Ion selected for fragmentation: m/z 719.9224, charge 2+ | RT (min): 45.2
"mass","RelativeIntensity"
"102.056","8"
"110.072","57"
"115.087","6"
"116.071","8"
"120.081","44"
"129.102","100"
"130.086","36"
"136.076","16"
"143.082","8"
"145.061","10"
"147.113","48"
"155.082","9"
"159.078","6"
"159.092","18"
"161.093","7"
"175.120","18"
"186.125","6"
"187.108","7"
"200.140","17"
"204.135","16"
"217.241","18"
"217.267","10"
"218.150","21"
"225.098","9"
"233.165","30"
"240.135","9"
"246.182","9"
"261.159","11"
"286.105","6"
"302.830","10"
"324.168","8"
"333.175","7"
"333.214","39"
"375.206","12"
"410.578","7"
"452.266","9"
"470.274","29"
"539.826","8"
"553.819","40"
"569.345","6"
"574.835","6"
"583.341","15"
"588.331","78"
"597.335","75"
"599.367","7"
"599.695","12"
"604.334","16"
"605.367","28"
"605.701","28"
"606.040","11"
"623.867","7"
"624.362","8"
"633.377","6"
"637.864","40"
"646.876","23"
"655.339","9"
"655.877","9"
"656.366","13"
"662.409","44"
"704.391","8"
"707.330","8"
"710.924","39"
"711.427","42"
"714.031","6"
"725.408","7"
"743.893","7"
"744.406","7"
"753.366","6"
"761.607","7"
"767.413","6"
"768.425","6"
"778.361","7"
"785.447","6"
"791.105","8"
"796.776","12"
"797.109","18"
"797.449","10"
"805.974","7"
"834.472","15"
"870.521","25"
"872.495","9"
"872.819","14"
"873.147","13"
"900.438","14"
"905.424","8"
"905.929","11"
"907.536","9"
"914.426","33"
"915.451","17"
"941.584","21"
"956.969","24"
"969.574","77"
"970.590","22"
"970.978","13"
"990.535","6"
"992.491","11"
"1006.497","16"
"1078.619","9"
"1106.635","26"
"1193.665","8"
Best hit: DRLLASTLVHSVK
Probability: 90%
Also possible: DLRLASTLVHSVK (5%)
Modifications: none | Chemical formula: C63H111N19O19 | Cleavages seen: 7 of 12 | From protein: Bcl-2-associated transcription factor 1 (Bclaf1, Q8K019) | Taxon: Mus musculus
Fragment annotation (best match): 110.072 is immonium H, 129.102 is y1-H2O, 130.086 is y1-NH3, 147.113 is y1, 159.078 is internal AS, 187.108 is internal SV, 225.098 is internal HS, 246.182 is y2, 324.168 is internal VHS, 333.214 is y3, 452.266 is y4-H2O, 470.274 is y4, 553.819 is b10++, 569.345 is b5, 588.331 is b11-H2O++, 597.335 is b11++, 637.864 is b12-H2O++, 646.876 is b12++, 656.366 is b6, 662.409 is y12++, 710.924 is precursor-H2O++, 711.427 is precursor-H2O++ iso1, 941.584 is a9, 969.574 is b9, 1106.635 is b10, 1193.665 is b11

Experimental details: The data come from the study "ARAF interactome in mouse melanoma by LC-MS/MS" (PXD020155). The sample derives from Mus musculus. Recorded for this sample: strain: NRAS-mutated mouse melanoma cells; material: cultured melanoma cells; medium: HAM F-12 with 10% fetal bovine serum; extract: anti-ARAF immunoprecipitation, on-bead tryptic digest. Digest: trypsin. The peptide ions were fragmented by HCD; the mass spectrometer was Q Exactive HF-X.